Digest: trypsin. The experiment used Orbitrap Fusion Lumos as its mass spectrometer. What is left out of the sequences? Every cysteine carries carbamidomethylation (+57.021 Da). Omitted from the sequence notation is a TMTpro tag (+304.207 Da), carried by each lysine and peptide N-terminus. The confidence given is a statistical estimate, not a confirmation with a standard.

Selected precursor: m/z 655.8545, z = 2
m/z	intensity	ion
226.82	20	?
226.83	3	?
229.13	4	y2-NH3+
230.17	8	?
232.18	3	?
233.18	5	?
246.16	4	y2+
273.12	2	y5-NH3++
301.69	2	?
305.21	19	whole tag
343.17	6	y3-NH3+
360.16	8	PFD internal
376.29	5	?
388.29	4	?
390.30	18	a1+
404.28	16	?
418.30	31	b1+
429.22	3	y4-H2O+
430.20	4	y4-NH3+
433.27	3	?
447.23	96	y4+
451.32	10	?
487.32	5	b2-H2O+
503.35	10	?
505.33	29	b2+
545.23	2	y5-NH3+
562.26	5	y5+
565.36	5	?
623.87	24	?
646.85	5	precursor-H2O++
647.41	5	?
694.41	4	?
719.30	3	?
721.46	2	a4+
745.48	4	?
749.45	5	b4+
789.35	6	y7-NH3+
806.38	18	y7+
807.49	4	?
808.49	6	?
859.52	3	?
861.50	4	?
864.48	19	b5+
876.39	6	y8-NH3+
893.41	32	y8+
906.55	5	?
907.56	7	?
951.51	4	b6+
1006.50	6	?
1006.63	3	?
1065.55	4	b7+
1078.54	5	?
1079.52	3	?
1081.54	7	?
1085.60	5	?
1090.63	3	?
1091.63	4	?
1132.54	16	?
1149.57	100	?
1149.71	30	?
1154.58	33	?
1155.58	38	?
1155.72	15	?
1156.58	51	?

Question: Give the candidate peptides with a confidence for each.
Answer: ISPFDSNAR - very high

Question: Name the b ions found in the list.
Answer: b1, b2, b4, b5, b6 and b7.